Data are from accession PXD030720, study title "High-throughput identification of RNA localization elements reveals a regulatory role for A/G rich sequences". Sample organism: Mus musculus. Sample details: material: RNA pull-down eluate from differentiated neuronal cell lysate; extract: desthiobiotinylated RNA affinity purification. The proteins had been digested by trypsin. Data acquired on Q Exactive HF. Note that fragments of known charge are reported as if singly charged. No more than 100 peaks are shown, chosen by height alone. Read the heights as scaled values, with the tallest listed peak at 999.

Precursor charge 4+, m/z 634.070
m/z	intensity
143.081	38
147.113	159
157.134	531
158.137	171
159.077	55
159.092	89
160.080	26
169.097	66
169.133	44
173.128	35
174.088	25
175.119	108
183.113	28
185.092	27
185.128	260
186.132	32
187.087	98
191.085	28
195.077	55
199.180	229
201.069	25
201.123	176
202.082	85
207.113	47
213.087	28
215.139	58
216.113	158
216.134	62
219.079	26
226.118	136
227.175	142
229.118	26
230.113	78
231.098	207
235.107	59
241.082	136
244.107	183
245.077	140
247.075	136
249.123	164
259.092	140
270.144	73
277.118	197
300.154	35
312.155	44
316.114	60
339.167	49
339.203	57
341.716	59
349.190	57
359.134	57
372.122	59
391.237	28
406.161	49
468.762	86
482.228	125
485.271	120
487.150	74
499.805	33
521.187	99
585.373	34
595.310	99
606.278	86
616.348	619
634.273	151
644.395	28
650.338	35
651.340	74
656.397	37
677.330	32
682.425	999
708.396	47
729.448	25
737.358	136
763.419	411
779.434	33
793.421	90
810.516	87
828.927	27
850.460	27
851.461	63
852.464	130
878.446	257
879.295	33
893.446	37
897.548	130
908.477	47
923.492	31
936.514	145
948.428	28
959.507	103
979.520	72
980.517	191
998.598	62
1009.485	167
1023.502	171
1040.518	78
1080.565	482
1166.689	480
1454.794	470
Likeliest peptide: FEEDIINSMSNSPATSKPPVTLR (very high, 99%)
Modified residues: none
Chemical formula: C109H177N29O38S
Calculated mass: 2532.2530 Da
Explained intensity: 28%
Bond coverage: 12 of 22
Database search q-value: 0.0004
Organism: Mus musculus
Assigned peaks: [(175.12, "y1"), (585.37, "y5"), (682.43, "y6"), (341.72, "y6^2"), (810.52, "y7"), (897.55, "y8"), (998.60, "y9"), (499.81, "y9^2"), (1166.69, "y11"), (1454.79, "y14"), (793.42, "y15^2"), (277.12, "b2"), (406.16, "b3"), (521.19, "b4"), (948.43, "b8"), (249.12, "a2"), (270.14, "internal PAT"), (485.27, "internal PATSK")]